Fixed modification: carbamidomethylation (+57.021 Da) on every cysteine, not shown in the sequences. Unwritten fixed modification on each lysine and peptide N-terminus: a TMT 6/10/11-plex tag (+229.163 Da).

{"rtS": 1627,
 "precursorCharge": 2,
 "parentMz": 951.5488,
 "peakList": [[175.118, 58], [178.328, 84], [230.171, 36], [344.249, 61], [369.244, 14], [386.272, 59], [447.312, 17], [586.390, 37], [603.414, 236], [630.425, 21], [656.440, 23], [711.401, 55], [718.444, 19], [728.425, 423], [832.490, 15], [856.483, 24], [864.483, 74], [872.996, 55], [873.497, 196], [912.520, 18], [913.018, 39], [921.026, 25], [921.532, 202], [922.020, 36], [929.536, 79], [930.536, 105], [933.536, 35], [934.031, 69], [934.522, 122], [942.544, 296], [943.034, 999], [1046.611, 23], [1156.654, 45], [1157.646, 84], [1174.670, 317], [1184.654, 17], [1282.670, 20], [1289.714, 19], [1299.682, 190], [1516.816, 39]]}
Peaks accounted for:
  175.118 y1
  230.171 cleaved tag
  386.272 b1
  586.390 y3-NH3
  603.414 y3
  711.401 b4-NH3
  718.444 y4
  728.425 b4
  832.490 y5
  856.483 b5
  864.483 b11 2+
  933.536 y6
  942.544 precursor-H2O 2+
  943.034 precursor-NH3 2+
  1046.611 y7
  1156.654 y8-H2O
  1157.646 y8-NH3
  1174.670 y8
  1184.654 b8
  1282.670 b9-NH3
  1289.714 y9
  1299.682 b9
  1516.816 y11
First choice: RQVDQLTNDKAR
Reliability: near certain, 99%
Elemental formula: C74[13C]8H142N24[15N]2O25
Monoisotopic mass: 1901.0849 Da
Error: -0.9 ppm
Backbone bonds with an ion: 9 of 11
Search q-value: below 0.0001
Species: Homo sapiens
Observed mass: 1901.083 Da
Residues whose order the peaks leave open: Q2-V3, K10-A11

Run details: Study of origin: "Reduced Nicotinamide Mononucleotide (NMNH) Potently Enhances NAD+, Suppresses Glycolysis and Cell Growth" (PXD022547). Sample from Homo sapiens. Proteins were digested with trypsin. MS2 spectra: HCD, acquired on Orbitrap Fusion Lumos.